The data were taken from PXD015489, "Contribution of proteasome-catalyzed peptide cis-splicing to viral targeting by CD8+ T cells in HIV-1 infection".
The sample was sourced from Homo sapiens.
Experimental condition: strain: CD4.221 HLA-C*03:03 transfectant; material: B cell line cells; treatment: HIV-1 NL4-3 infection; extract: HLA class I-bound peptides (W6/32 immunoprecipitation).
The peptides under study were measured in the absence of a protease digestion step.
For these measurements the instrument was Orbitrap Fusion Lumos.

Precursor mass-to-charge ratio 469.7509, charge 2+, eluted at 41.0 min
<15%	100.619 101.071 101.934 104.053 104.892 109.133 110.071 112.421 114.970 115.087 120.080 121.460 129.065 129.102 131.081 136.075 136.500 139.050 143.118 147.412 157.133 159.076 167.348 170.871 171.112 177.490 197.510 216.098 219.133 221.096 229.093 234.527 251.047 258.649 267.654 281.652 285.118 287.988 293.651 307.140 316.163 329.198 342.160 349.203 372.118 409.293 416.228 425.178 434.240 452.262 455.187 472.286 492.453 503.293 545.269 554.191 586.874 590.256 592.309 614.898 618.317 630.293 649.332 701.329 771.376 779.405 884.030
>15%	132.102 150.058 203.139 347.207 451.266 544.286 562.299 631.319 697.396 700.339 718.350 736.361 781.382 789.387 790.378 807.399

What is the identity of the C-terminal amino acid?
Leucine or isoleucine, symbol L/I.

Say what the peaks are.
y1 +L = 132.102, y2 +A = 203.139, b3 +KAF = 347.207, b4 +S = 434.240, b5 +Q = 562.299, b5^2+ = 281.652, b6 +S = 649.332, b7 +S = 736.361, b8 +A = 807.399, b3-H2O = 329.198, b4-H2O = 416.228, b5-H2O = 544.286, b5-NH3 = 545.269, b6-H2O = 631.319, b6-H2O^2+ = 316.163, b7-H2O = 718.350, b8-H2O = 789.387, b8-NH3 = 790.378, a8 = 779.405, SA-CO internal = 131.081, SA internal = 159.076, SQ internal = 216.098, imm(Q) = 101.071, imm(F) = 120.080

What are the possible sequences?
1. KAFSQSSAL: 99%